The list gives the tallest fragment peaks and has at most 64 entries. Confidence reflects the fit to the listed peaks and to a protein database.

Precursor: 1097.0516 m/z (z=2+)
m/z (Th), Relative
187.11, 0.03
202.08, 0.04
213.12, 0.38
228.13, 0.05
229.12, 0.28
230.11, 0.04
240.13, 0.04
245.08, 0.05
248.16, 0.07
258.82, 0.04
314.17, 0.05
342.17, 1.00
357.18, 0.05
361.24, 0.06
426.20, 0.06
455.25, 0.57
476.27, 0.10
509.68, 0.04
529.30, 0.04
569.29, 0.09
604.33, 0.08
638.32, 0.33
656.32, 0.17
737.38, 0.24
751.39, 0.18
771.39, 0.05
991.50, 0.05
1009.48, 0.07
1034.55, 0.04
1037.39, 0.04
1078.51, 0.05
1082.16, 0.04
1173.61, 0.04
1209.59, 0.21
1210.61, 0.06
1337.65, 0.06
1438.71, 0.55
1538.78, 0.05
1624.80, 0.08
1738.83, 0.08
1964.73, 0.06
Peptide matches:
- (+42.01)-AVELNSVTQISEEFQDLTK, probability 99%
Modified residues: acetylation on the N-terminus | Chemical formula: C95H153N23O36 | Explained intensity: 87% | Backbone bonds with an ion: 14 of 18 | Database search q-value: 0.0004 | Measured neutral mass: 2192.089 Da | Order not fixed by the main ion series: A1-V2, I10-S11, T18-K19
Assigned peaks:
248.16 y2
361.24 y3
476.27 y4
604.33 y5
751.39 y6
1009.48 y8
1209.59 y10
1337.65 y11
1438.71 y12
1624.80 y14
1738.83 y15
213.12 b2
342.17 b3
455.25 b4
569.29 b5
656.32 b6
1078.51 y9-18
638.32 b6-18
737.38 b7-18
314.17 a3
187.11 int. SV
202.08 int. NS
228.13 int. LN
229.12 int. VE
230.11 int. TQ
357.18 int. ELN

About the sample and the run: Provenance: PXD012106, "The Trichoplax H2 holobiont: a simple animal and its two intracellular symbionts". The sample comes from Trichoplax sp. H2. Recorded for this sample: material: whole animals. The peptides come from proteins digested with trypsin. Data were collected with HCD fragmentation on Q Exactive.